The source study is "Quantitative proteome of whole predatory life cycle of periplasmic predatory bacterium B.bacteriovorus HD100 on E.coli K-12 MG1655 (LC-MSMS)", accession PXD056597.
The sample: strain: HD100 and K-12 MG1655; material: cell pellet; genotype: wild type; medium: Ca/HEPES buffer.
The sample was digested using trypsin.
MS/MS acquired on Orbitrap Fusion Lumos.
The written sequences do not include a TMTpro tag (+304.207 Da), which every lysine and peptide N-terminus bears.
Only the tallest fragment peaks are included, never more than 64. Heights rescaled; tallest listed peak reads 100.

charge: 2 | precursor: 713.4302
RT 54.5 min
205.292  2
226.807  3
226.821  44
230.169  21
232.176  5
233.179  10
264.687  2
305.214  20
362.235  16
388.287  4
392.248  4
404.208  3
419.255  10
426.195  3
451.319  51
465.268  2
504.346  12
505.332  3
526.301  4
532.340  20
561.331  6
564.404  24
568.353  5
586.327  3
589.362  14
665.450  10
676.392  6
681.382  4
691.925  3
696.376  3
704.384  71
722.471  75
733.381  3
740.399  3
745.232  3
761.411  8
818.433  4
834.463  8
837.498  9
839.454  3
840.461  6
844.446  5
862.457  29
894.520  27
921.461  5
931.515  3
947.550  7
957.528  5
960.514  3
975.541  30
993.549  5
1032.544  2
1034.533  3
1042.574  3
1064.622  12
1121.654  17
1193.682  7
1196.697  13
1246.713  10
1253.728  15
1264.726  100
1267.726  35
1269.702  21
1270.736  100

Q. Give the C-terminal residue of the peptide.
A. Lysine, symbol K.

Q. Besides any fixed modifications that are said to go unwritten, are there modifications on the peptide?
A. No, nothing to report.

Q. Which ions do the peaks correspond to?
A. 451.319 [y1]; 564.404 [y2]; 665.450 [y3]; 722.471 [y4]; 837.498 [y5]; 894.520 [y6]; 1064.622 [y8]; 362.235 [b1]; 419.255 [b2]; 532.340 [b3]; 589.362 [b4]; 704.384 [b5]; 761.411 [b6]; 862.457 [b7]; 975.541 [b8]; 844.446 [b7-H2O]; 957.528 [b8-H2O]; 504.346 [a3]; 676.392 [a5]; 834.463 [a7]; 947.550 [a8]; 305.214 [cleaved tag]

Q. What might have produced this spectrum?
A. GGLGDGTLK - 99%

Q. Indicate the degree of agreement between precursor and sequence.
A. The expected m/z is 713.4315, making the error -1.8 ppm.

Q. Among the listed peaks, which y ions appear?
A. y1, y2, y3, y4, y5, y6 and y8.